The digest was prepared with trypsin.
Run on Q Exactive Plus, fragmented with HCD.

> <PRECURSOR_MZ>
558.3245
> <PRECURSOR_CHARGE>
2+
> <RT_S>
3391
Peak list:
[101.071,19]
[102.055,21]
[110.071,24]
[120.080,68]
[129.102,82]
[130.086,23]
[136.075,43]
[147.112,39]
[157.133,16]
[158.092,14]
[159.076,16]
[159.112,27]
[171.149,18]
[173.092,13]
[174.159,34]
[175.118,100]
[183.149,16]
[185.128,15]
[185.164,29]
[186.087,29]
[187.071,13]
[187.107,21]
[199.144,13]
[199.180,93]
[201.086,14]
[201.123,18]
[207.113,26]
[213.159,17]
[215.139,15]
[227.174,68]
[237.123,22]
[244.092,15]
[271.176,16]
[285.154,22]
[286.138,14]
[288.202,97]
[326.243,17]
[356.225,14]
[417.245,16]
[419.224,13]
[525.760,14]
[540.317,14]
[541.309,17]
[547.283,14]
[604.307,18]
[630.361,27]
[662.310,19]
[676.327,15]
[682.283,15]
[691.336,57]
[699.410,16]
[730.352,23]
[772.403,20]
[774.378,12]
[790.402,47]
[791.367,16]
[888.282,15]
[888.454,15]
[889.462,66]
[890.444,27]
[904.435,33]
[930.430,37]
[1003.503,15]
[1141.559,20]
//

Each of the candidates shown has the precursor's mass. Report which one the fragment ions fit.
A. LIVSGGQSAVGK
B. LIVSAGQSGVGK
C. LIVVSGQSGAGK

Answer: C

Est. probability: 99%
Annotated peaks:
| m/z | ion |
|---|---|
| 101.071 | immonium Q |
| 129.102 | y1-H2O |
| 130.086 | y1-NH3 |
| 147.112 | y1 |
| 186.087 | internal GAG |
| 187.107 | y2-NH3 |
| 199.180 | a2 |
| 227.174 | b2 |
| 326.243 | b3 |
| 419.224 | y5 |
| 547.283 | y6 |
| 604.307 | y7 |
| 691.336 | y8 |
| 772.403 | y9-H2O |
| 790.402 | y9 |
| 889.462 | y10 |